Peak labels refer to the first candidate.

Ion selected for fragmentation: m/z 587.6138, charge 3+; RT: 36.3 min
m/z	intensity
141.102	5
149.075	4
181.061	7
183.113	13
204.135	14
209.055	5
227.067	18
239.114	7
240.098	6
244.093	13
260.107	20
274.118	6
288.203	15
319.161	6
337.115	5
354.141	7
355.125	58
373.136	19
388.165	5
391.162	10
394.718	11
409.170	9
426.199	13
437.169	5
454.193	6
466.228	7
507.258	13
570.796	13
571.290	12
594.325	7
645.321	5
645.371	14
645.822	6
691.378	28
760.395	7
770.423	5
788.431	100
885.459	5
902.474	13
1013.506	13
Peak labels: 204.14 = y(1) | 319.16 = y(2) | 466.23 = y(3) | 594.33 = y(4) | 691.38 = y(5) | 788.43 = y(6) | 394.72 = y(6)^2 | 902.47 = y(7) | 645.32 = y(10)^2 | 373.14 = b(3) | 770.42 = y(6)-H2O | 1013.51 = y(8)-NH3 | 507.26 = y(8)-NH3^2 | 570.80 = y(9)-H2O^2 | 571.29 = y(9)-NH3^2 | 227.07 = b(2)-H2O | 355.13 = b(3)-H2O | 454.19 = b(4)-H2O | 244.09 = internal DQ | 260.11 = internal MQ | 388.17 = internal MQQ | 645.82 = y(10)^2 M+1
Possible identities:
- EDQVMQQNPPKFDK[+57.0215], 0.70

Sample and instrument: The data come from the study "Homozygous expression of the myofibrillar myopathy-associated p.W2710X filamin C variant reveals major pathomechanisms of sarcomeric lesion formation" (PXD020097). The biological material was derived from Mus musculus. Sample details: material: soleus muscle fiber sarcoplasm, laser-microdissected; extract: tryptic digest. Digestion of the proteins employed trypsin. Acquisition instrument: Q Exactive.